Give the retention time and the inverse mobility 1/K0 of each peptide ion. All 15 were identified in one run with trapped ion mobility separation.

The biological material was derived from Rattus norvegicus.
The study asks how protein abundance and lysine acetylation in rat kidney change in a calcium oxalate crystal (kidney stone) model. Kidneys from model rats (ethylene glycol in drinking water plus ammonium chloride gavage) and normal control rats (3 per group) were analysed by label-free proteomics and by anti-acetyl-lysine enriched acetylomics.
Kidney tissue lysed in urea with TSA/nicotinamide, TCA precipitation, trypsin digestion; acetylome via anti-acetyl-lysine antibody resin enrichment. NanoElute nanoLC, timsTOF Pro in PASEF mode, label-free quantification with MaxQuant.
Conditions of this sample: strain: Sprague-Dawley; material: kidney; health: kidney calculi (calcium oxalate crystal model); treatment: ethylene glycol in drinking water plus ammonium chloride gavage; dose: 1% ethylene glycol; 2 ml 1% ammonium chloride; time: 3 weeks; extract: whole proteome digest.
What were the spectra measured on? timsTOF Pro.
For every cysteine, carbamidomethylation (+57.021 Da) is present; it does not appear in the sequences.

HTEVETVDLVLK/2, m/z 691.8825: 45.6 min, 1/K0 1.005
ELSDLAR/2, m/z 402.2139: 18.6 min, 1/K0 0.794
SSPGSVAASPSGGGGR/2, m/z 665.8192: 8.7 min, 1/K0 0.963
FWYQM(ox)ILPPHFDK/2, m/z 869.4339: 72.5 min, 1/K0 1.145
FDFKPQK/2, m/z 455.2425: 19.0 min, 1/K0 0.799
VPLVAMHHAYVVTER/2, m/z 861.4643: 33.8 min, 1/K0 1.171
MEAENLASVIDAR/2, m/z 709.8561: 58.6 min, 1/K0 1.023
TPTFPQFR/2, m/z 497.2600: 44.7 min, 1/K0 0.845
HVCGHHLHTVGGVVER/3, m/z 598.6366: 7.9 min, 1/K0 0.897
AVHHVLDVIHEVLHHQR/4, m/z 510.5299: 45.8 min, 1/K0 0.798
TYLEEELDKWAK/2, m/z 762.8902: 59.9 min, 1/K0 1.078
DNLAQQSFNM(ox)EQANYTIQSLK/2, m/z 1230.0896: 57.7 min, 1/K0 1.291
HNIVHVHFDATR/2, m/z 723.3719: 16.3 min, 1/K0 1.043
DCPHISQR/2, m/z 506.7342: 7.9 min, 1/K0 0.881
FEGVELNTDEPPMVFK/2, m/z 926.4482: 71.9 min, 1/K0 1.169